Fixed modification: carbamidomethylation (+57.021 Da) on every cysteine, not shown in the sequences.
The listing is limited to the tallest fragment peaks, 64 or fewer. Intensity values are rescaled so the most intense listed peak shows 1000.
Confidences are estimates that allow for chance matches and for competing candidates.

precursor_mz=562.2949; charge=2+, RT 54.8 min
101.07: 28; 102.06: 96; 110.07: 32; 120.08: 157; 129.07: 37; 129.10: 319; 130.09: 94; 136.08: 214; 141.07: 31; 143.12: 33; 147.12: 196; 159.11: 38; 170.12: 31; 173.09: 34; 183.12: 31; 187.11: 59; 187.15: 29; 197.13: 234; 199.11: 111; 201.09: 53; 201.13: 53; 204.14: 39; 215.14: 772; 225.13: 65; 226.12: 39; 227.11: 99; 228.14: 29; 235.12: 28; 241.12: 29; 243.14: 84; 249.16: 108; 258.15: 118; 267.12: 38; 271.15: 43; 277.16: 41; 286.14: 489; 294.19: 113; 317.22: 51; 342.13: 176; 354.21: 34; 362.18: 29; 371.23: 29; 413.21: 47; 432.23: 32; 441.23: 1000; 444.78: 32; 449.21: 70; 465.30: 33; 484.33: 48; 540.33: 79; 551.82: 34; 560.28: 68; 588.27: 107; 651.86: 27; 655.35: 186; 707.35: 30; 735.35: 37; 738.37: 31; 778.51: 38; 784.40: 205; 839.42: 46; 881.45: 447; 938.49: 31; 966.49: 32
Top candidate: ELPEDVFFK
Confidence: near certain, 99%
PTMs: none
Monoisotopic mass: 1122.5597 Da
Observed mass: 1122.575 Da
Fragment assignments: y7²⁺ = 441.23 | a2 = 215.14 | y7 = 881.45 | y1-H2O = 129.10 | y6 = 784.40 | y1 = 147.12 | y5 = 655.35 | PED internal = 342.13 | Imm-F = 120.08 | y2 = 294.19 | PE-CO internal = 199.11 | PEDVF internal = 588.27 | PE internal = 227.11 | a1 = 102.06 | y1-NH3 = 130.09 | b2 = 243.14 | y4 = 540.33 | b2-H2O = 225.13 | y2-NH3 = 277.16 | PEDVFF internal = 735.35 | y7-H2O²⁺ = 432.23 | DVF internal = 362.18

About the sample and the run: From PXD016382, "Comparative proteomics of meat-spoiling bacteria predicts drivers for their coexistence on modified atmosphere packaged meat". The sample: material: bacterial cells; medium: meat simulation medium; time: exponential growth phase. Protease used: trypsin. Instrument: Q Exactive HF-X, HCD.